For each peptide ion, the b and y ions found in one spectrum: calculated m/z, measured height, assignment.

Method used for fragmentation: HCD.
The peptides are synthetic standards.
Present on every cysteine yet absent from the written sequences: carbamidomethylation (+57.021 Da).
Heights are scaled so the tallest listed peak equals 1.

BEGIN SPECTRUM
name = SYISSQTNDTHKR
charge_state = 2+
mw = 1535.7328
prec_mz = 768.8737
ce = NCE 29
m/z | Abundance | annotation
:-: | :-: | :-:
175.119 | 0.230 | y1
251.103 | 0.830 | b2
364.187 | 0.240 | b3
451.219 | 0.060 | b4
541.320 | 0.210 | y4
543.768 | 0.170 | y9++
587.284 | 0.630 | y10++
643.826 | 0.900 | y11++
770.390 | 0.110 | y6
871.438 | 0.440 | y7
999.497 | 0.280 | y8
1086.529 | 0.420 | y9
1173.561 | 1.000 | y10
1286.645 | 0.170 | y11
END SPECTRUM

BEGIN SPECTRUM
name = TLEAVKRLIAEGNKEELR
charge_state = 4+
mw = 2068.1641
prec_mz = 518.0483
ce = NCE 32
m/z | Abundance | annotation
:-: | :-: | :-:
175.119 | 0.053 | y1
215.139 | 0.158 | b2
288.203 | 0.074 | y2
337.695 | 0.021 | y5++
344.182 | 0.021 | b3
415.219 | 0.011 | b4
417.246 | 0.053 | y3
423.227 | 0.063 | y7++
514.287 | 0.032 | b5
519.302 | 0.032 | y13+++
523.267 | 0.032 | y9++
546.288 | 0.105 | y4
552.325 | 0.063 | y14+++
576.004 | 0.253 | y15+++
619.018 | 1.000 | y16+++
656.713 | 0.126 | y17+++
674.383 | 0.021 | y5
698.401 | 0.011 | b13++
778.449 | 0.021 | y13++
827.984 | 0.021 | y14++
845.448 | 0.021 | y7
END SPECTRUM

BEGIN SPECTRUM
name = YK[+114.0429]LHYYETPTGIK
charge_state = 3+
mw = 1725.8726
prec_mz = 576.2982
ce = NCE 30
m/z | Abundance | annotation
:-: | :-: | :-:
136.074 | 1.000 | imm. Y
147.113 | 0.210 | y1
258.163 | 0.060 | y5++
260.197 | 0.040 | y2
308.687 | 0.040 | y6++
317.218 | 0.080 | y3
328.679 | 0.100 | b4++
406.208 | 0.060 | b2
410.211 | 0.090 | b5++
418.266 | 0.050 | y4
491.743 | 0.090 | b6++
515.319 | 0.440 | y5
556.264 | 0.090 | b7++
604.801 | 0.200 | y10++
606.788 | 0.100 | b8++
616.366 | 0.350 | y6
656.351 | 0.340 | b4
661.343 | 0.320 | y11++
745.409 | 0.480 | y7
782.412 | 0.290 | y12++
819.415 | 0.110 | b5
908.472 | 0.500 | y8
1071.536 | 0.290 | y9
1111.521 | 0.060 | b7
1208.595 | 0.070 | y10
1212.568 | 0.050 | b8
1467.690 | 0.030 | b11
END SPECTRUM

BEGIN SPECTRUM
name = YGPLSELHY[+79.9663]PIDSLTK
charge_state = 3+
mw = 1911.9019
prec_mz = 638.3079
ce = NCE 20
m/z | Abundance | annotation
:-: | :-: | :-:
221.092 | 0.276 | b2
318.145 | 0.069 | b3
431.229 | 0.069 | b4
570.742 | 0.103 | b9++
577.268 | 0.034 | y9++
633.810 | 0.172 | y10++
698.331 | 0.172 | y11++
733.324 | 0.069 | b12++
741.847 | 0.724 | y12++
773.440 | 0.103 | y7
798.389 | 0.172 | y13++
846.916 | 1.000 | y14++
875.427 | 0.862 | y15++
END SPECTRUM

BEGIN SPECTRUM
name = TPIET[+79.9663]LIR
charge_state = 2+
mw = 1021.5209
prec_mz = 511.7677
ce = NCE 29
m/z | Abundance | annotation
:-: | :-: | :-:
175.119 | 0.200 | y1
199.108 | 0.210 | b2
288.203 | 0.090 | y2
312.192 | 0.110 | b3
401.287 | 0.120 | y3
441.234 | 0.050 | b4
461.244 | 1.000 | y7++
711.344 | 0.250 | y5
824.428 | 0.310 | y6
921.481 | 0.090 | y7
END SPECTRUM

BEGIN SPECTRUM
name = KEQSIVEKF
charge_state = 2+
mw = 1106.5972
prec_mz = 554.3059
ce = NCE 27
m/z | Abundance | annotation
:-: | :-: | :-:
166.086 | 0.192 | y1
258.145 | 0.192 | b2
294.181 | 0.411 | y2
343.198 | 0.014 | b6++
386.203 | 0.082 | b3
423.224 | 0.206 | y3
471.766 | 0.082 | b8++
473.235 | 0.041 | b4
522.292 | 0.164 | y4
586.320 | 0.260 | b5
635.376 | 0.041 | y5
685.388 | 0.548 | b6
722.408 | 0.110 | y6
814.430 | 1.000 | b7
850.467 | 0.219 | y7
942.525 | 0.192 | b8
979.509 | 0.397 | y8
END SPECTRUM

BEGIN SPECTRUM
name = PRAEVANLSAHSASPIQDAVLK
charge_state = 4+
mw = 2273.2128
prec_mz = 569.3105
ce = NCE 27
m/z | Abundance | annotation
:-: | :-: | :-:
147.113 | 0.040 | y1
260.197 | 0.060 | y2
277.158 | 0.020 | b5++
312.677 | 0.020 | b6++
337.198 | 0.030 | y6++
359.265 | 0.020 | y3
369.698 | 0.050 | b7++
426.240 | 0.020 | b8++
430.302 | 0.060 | y4
442.266 | 0.110 | y8++
454.241 | 0.050 | b4
464.572 | 0.030 | b14+++
469.756 | 0.010 | b9++
496.923 | 0.050 | b15+++
545.329 | 0.200 | y5
553.309 | 0.070 | b5
573.804 | 0.040 | b11++
617.320 | 0.030 | b12++
624.346 | 0.060 | b6
633.346 | 0.020 | y12++
639.326 | 0.020 | b19+++
652.839 | 0.080 | b13++
668.865 | 0.010 | y13++
673.388 | 0.630 | y6
696.355 | 1.000 | b14++
712.381 | 0.090 | y14++
738.389 | 0.100 | b7
744.881 | 0.030 | b15++
768.923 | 0.050 | y15++
786.472 | 0.060 | y7
801.423 | 0.150 | b16++
825.944 | 0.060 | y16++
883.525 | 0.040 | y8
1009.543 | 0.010 | b10
END SPECTRUM

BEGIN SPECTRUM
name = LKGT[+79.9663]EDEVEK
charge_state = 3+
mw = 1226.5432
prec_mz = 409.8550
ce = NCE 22
m/z | Abundance | annotation
:-: | :-: | :-:
147.113 | 0.450 | y1
242.186 | 0.090 | b2
276.155 | 0.360 | y2
310.150 | 0.210 | y5++
362.649 | 0.130 | b6++
375.224 | 1.000 | y3
504.266 | 0.590 | y4
557.737 | 0.780 | y9++
619.293 | 0.550 | y5
724.291 | 0.190 | b6
853.334 | 0.170 | b7
END SPECTRUM